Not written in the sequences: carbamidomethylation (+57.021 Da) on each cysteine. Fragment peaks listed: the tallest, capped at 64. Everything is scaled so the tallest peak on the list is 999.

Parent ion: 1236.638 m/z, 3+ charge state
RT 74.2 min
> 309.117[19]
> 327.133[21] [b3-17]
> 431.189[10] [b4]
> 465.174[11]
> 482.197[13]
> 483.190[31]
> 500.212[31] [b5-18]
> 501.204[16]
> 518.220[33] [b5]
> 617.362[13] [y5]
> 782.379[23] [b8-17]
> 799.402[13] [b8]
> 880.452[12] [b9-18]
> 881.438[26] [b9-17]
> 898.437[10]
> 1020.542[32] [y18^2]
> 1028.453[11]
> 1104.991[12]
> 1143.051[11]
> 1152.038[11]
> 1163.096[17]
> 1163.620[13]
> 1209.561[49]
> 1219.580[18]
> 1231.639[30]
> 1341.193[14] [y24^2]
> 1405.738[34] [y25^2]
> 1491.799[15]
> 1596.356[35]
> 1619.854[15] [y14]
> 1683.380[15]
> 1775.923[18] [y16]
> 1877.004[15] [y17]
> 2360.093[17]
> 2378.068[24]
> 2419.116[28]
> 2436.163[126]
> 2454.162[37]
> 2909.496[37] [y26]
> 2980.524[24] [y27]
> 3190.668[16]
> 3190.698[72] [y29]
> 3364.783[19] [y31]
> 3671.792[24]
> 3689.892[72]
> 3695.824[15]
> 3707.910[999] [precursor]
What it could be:
1. QSQSSPLAVEEQVATIYTGVNGYLDVLEVDQVKK	90%
Mods: none; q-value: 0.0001

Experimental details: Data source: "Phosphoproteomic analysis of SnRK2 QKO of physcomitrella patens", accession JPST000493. Experimental condition: organism: Physcomitrella patens. Proteins were digested with trypsin. The mass spectrometer was TripleTOF 5600.